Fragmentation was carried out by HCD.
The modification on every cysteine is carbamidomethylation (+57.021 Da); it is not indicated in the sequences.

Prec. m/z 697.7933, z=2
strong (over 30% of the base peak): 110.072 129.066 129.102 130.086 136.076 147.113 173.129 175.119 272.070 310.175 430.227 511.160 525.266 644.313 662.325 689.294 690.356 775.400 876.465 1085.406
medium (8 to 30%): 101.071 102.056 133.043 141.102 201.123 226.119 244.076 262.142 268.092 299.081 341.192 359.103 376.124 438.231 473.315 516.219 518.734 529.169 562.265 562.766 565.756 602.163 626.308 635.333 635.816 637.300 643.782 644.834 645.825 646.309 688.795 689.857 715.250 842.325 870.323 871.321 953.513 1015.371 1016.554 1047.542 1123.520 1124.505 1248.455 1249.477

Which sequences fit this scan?
[-17.0265]-QCSCTLHSGAYK - high

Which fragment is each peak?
{"y1": 147.113, "y2": 310.175, "y4": 438.231, "y5": 525.266, "y6": 662.325, "y7": 775.400, "y8": 876.465, "y10": 1123.520, "y10++": 562.265, "b2": 272.070, "b3": 359.103, "b7": 870.323, "b10": 1085.406, "y1-H2O": 129.102, "y1-NH3": 130.086, "y6-H2O": 644.313, "b5-H2O": 602.163, "b6-H2O": 715.250, "a2": 244.076, "a7": 842.325, "precursor-H2O++": 688.795, "internal GA": 129.066, "immonium Q": 101.071, "immonium H": 110.072, "immonium C(cam)": 133.043, "immonium Y": 136.076, "b7 iso1": 871.321}

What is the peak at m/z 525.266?
m/z 525.266 is labelled y5, which refers to the last 5 residues (SGAYK), charge 1+.